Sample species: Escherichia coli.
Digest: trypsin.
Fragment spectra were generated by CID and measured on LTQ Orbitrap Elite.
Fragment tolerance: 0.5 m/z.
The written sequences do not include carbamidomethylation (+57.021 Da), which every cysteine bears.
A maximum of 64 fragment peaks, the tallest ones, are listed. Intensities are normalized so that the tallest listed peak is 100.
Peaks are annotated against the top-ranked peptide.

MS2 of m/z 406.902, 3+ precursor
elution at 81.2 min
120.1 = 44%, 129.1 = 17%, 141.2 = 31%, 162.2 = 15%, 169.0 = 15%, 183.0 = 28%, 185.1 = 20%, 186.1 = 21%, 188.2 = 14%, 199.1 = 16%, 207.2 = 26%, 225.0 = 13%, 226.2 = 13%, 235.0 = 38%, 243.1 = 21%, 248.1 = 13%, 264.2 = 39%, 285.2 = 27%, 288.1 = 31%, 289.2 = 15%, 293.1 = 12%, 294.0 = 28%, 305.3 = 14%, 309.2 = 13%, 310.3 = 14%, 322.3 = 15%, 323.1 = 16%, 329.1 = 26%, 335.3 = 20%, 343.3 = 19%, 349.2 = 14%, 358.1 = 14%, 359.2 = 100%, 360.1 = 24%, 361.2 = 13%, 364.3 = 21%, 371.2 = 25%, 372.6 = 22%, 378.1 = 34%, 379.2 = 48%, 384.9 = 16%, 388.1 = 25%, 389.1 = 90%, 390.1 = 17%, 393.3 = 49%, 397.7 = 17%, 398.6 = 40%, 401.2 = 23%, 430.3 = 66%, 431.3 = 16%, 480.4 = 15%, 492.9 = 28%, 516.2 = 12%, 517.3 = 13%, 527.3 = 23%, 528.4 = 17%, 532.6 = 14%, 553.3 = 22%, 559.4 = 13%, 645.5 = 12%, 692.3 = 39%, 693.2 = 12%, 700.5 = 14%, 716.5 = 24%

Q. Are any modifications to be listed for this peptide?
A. None.

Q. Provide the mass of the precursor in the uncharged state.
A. 1217.684 Da, from (m/z − 1.00728) × 3.

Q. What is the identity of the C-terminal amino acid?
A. R, arginine.

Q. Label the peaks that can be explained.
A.
359.2,y3
430.3,y4
120.1,immonium F
692.3,b6
264.2,y5++
235.0,b2
288.1,y2
492.9,y9++
360.1,y3 M+1
527.3,y5 or y10-H2O++
431.3,y4 M+1
693.2,b6 M+1

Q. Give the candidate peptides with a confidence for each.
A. FSLKDTPAALR
Confidence: 0.99

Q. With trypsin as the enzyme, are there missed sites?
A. 1; cleavage was missed after K4.

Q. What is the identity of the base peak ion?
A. Identity of m/z 359.2: y3 - the last 3 residues (ALR), charge 1+.